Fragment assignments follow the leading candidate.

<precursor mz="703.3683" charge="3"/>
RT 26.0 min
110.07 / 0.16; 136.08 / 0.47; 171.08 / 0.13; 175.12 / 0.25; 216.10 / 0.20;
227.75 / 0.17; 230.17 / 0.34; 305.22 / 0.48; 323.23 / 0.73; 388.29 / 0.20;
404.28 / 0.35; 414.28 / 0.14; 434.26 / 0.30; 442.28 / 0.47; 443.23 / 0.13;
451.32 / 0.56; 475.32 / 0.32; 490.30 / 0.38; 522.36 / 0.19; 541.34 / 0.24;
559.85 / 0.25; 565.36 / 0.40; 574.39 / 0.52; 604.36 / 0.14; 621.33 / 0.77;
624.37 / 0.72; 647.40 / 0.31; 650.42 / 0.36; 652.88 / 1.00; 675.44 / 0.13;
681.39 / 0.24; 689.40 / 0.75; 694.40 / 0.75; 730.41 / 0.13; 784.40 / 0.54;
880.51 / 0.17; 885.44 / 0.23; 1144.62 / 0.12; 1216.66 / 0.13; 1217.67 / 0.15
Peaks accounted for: 136.08 = imm(Y) | 305.22 = whole tag | 443.23 = int. QQSV | 451.32 = y1 | 490.30 = b2 | 565.36 = y2 | 621.33 = b3 | 694.40 = y3 | 784.40 = b4 | 880.51 = y5 | 885.44 = b5
Possible identities: {"(tmtpro)-NAMYTSQQSVENK(tmtpro)": 0.99}
Modified residues: a TMTpro tag on the N-terminus and a TMTpro tag on K13 | Formula: C77[13C]14H148N20[15N]4O30S | Precursor error: -1.6 ppm | Intensity explained: 35% | Cleavages seen: 8 of 12

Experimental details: The sample analysed here came from Homo sapiens. Sample details: material: cells. Protein cleavage by trypsin. Fragmentation by HCD.